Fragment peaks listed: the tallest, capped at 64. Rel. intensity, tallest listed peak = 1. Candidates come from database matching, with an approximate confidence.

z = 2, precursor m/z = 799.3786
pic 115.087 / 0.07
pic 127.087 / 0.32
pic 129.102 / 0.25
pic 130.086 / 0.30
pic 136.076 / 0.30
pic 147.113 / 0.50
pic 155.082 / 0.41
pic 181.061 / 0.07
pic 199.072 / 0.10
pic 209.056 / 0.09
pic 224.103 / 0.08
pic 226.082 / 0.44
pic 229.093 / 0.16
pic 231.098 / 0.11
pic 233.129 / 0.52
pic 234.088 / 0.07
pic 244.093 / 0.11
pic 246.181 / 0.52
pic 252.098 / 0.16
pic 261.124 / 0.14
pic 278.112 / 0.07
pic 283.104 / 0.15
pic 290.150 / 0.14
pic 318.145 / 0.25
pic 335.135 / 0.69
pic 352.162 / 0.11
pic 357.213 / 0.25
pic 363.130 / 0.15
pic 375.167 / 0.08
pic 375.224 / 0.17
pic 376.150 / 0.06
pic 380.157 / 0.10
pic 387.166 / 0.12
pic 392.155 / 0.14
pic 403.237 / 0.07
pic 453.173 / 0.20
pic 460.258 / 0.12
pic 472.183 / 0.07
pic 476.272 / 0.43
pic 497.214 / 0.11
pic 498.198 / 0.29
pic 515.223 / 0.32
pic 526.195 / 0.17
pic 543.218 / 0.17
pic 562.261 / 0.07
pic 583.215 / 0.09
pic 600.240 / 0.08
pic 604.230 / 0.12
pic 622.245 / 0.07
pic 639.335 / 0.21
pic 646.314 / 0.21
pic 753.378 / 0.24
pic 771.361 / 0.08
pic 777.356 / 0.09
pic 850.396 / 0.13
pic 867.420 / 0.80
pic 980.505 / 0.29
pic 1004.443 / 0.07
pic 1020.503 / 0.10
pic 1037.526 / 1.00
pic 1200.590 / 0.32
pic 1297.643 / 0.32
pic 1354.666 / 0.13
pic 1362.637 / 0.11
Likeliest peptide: ENGPYGINNYTEVK, confident
Formula: C70H104N18O25; Precursor mass error: +0.4 ppm; Share of listed intensity explained: 69%; Cleavages seen: 12 of 13; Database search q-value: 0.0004; Measured neutral mass: 1596.743 Da; Order taken from the database: E1-N2
Explained peaks: {"y1": 147.113, "y2": 246.181, "y3": 375.224, "y4": 476.272, "y5": 639.335, "y6": 753.378, "y7": 867.420, "y8": 980.505, "y9": 1037.526, "y10": 1200.590, "y11": 1297.643, "y12": 1354.666, "b2": 244.093, "y1-H2O": 129.102, "y1-NH3": 130.086, "y3-H2O": 357.213, "y7-NH3": 850.396, "y9-NH3": 1020.503, "b2-H2O": 226.082, "b3-H2O": 283.104, "b4-H2O": 380.157, "b5-H2O": 543.218, "b6-H2O": 600.240, "internal-GP-CO": 127.087, "internal-GP": 155.082, "internal-NN": 229.093, "internal-TE": 231.098, "internal-PY-CO": 233.129, "internal-PY": 261.124, "internal-NY": 278.112, "internal-GPY": 318.145, "internal-GPYG": 375.167, "internal-NNY": 392.155, "immonium Y": 136.076}

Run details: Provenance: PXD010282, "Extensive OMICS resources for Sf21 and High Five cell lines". Species listed for the study: Spodoptera frugiperda and Trichoplusia ni. Sample details: strain: Sf21; material: cells; extract: tryptic peptides, high pH reversed-phase prefractionated; method: MaxQuant Andromeda peak list, HCD FTMS. Digest: trypsin. Fragments with a clear isotope pattern were recalculated as singly charged ions.